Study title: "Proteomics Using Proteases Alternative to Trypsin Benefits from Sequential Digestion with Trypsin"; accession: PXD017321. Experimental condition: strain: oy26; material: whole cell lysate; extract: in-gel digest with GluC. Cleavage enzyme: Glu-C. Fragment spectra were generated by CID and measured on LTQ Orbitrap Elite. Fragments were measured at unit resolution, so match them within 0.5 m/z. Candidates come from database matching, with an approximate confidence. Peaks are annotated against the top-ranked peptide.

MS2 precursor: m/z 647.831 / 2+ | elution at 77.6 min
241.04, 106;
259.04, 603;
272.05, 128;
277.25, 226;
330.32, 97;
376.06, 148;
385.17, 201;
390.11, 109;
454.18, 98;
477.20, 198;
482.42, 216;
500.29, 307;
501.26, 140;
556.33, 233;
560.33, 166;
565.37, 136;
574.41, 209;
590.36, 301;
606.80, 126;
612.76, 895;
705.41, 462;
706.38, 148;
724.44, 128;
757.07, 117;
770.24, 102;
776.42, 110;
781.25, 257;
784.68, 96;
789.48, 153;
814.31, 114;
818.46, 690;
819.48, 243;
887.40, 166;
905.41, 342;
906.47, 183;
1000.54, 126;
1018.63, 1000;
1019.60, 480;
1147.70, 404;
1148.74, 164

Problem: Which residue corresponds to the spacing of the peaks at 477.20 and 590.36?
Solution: A difference of 113.16 is observed; it matches leucine or isoleucine (L/I), residue mass 113.08.

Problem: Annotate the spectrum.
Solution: 277.25 -> y2; 390.11 -> y3; 477.20 -> y4; 590.36 -> y5; 574.41 -> b6; 705.41 -> b7; 818.46 -> b8; 905.41 -> b9; 1018.63 -> b10; 1147.70 -> b11; 500.29 -> b5-NH3; 556.33 -> b6-H2O; 1000.54 -> b10-H2O; 501.26 -> b5-NH3 iso1; 706.38 -> b7 iso1; 819.48 -> b8 iso1; 906.47 -> b9 iso1; 1019.60 -> b10 iso1; 1148.74 -> b11 iso1

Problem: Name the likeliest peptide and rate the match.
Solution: KLSSTGMLSIEE (99%)